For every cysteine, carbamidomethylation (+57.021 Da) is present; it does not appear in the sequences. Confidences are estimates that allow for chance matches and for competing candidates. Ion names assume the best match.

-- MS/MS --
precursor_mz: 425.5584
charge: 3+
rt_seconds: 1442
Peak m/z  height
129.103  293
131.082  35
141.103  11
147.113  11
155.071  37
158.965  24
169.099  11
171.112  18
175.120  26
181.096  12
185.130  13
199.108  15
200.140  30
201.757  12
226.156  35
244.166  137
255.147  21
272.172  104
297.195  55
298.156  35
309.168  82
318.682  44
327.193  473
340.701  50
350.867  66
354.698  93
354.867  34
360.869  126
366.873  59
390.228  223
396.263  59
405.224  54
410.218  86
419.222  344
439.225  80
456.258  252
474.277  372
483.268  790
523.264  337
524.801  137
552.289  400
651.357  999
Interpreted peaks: 175.120: y1, 272.172: y2, 483.268: y4, 523.264: y9++, 255.147: y2-NH3, 552.289: y5-H3PO4, 651.357: y6-H3PO4, 390.228: y7-H3PO4++, 474.277: y9-H3PO4++, 524.801: y10-H3PO4++, 141.103: PA-CO internal, 169.099: PA internal, 171.112: TP-CO internal, 181.096: TP-H2O internal, 199.108: TP internal, 200.140: AK internal, 297.195: PAK internal, 396.263: PAKV internal
Rank 1: KTPAKVS[Phospho]PNPR (high, 99%)
Calculated mass: 1273.6544 Da
Error: -0.8 ppm
Intensity explained: 59%
Bond coverage: 4 of 10
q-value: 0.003
Measured neutral mass: 1273.653 Da
Order taken from the database: K1-T2, P3-S7, P8-N9

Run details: The sample under study is from Mus musculus. Sample conditions: extract: TiO2 phosphopeptide enrichment. Peptides were produced with trypsin as the protease. Acquired on Q Exactive Plus.